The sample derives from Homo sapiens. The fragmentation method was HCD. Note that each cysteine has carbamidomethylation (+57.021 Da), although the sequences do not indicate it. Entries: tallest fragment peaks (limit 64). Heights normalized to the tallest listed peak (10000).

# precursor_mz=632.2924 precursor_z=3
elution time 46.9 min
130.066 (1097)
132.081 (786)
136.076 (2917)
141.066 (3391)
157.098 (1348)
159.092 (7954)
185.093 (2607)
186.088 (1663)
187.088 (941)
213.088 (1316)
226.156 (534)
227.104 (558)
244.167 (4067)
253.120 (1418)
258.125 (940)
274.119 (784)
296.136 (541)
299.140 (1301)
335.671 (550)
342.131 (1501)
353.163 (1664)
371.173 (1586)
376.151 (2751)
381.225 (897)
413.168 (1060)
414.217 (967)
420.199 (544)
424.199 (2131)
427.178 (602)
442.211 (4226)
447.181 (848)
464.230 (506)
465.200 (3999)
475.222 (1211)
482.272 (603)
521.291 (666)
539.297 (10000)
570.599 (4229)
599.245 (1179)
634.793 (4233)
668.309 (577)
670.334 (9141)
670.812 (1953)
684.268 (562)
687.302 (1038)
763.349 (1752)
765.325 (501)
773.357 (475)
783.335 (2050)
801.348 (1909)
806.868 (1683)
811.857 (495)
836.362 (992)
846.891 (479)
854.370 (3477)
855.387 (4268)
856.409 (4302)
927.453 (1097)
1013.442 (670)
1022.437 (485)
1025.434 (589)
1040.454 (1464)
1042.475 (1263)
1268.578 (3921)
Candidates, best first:
1. GGAPSWAPEDAWMGTHPK - high
Modifications: none
Precursor mass error: +4.5 ppm
Cleavages seen: 12 of 17
Observed mass: 1893.855 Da
Assigned peaks:
130.066 (1097) <n/a>
132.081 (786) <n/a>
136.076 (2917) <n/a>
141.066 (3391) <n/a>
157.098 (1348) <PS-CO internal>
159.092 (7954) <immonium W>
185.093 (2607) <PS internal>
186.088 (1663) <b3>
187.088 (941) <n/a>
213.088 (1316) <n/a>
226.156 (534) <y2-H2O>
227.104 (558) <PE internal>
244.167 (4067) <y2>
253.120 (1418) <n/a>
258.125 (940) <WA internal>
274.119 (784) <SW internal>
296.136 (541) <GTH internal>
299.140 (1301) <n/a>
335.671 (550) <y6(2+)>
342.131 (1501) <PED internal>
353.163 (1664) <PSW-H2O internal>
371.173 (1586) <PSW internal>
376.151 (2751) <n/a>
381.225 (897) <y3>
413.168 (1060) <APED internal>
414.217 (967) <n/a>
420.199 (544) <y7-NH3(2+)>
424.199 (2131) <n/a>
427.178 (602) <MGTH internal>
442.211 (4226) <APSW internal>
447.181 (848) <n/a>
464.230 (506) <y8(2+)>
465.200 (3999) <n/a>
475.222 (1211) <n/a>
482.272 (603) <y4>
521.291 (666) <y5-H2O>
539.297 (10000) <y5>
570.599 (4229) <y15(3+)>
599.245 (1179) <PEDAW internal>
634.793 (4233) <y11(2+)>
668.309 (577) <PSWAPE internal>
670.334 (9141) <y6>
670.812 (1953) <n/a>
684.268 (562) <n/a>
687.302 (1038) <n/a>
763.349 (1752) <y13(2+)>
765.325 (501) <n/a>
773.357 (475) <n/a>
783.335 (2050) <n/a>
801.348 (1909) <n/a>
806.868 (1683) <y14(2+)>
811.857 (495) <n/a>
836.362 (992) <n/a>
846.891 (479) <y15-NH3(2+)>
854.370 (3477) <n/a>
855.387 (4268) <y15(2+)>
856.409 (4302) <y7>
927.453 (1097) <y8>
1013.442 (670) <n/a>
1022.437 (485) <n/a>
1025.434 (589) <n/a>
1040.454 (1464) <n/a>
1042.475 (1263) <y9>
1268.578 (3921) <y11>